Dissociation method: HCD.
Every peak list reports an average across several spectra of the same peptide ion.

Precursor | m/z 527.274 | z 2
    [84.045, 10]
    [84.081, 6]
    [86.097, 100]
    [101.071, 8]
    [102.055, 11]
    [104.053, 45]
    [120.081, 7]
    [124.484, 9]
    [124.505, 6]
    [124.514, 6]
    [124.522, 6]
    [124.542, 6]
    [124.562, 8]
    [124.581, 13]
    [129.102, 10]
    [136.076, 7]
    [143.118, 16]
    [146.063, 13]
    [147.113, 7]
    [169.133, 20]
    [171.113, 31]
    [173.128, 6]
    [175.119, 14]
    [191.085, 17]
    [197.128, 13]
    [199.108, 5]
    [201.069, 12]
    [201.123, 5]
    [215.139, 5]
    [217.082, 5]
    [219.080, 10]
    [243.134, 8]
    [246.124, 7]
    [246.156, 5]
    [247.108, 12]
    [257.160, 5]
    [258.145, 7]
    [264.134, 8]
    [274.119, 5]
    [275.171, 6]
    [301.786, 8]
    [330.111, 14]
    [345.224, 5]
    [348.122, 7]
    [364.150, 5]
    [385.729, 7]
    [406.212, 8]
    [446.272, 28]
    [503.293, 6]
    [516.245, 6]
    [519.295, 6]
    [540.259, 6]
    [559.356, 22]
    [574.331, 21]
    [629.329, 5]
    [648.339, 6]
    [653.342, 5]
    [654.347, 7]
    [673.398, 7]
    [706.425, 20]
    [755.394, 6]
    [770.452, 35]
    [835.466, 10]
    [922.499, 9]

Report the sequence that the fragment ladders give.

In neutral form, the 2+ precursor at m/z 527.274 has a mass of 1052.533 Da.

y series, read from the C-terminus, beginning at water plus a proton (19.018):
y1 175.119: +156.101 = R
y2 246.156: +71.037 = A
y3 345.224: +99.068 = V
y4 446.272: +101.048 = T
y5 559.356: +113.084 = L/I
y6 706.425: +147.069 = F
y7 835.466: +129.041 = E
y8 922.499: +87.033 = S
The gap from the last y ion to the whole peptide (MH+) is 131.04, which corresponds to M

b ladder, read from the N-terminal end, beginning with a proton (1.007):
b2 219.080: +218.073 = a gap that could be A + M(+15.99), or M + S
b3 348.122: +129.042 = E

Answer: the peptide is MSEFITVAR, with calculated mass 1052.532 Da. Note that the steps do not separate L from I.

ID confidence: 99%
Fragment assignments: immonium E-H2O = 84.045, immonium L/I = 86.097, immonium E = 102.055, immonium M = 104.053, immonium F = 120.081, int VA-CO = 143.118, int VA = 171.113, int TV-CO = 173.128, y1 = 175.119, a2 = 191.085, int IT-H2O = 197.128, b2-H2O = 201.069, int TV = 201.123, int IT = 215.139, int SE = 217.082, b2 = 219.080, y2 = 246.156, b3-H2O = 330.111, y3 = 345.224, b3 = 348.122, int SEF = 364.150, y4 = 446.272, y5 = 559.356, y6 = 706.425, y7 = 835.466, y8 = 922.499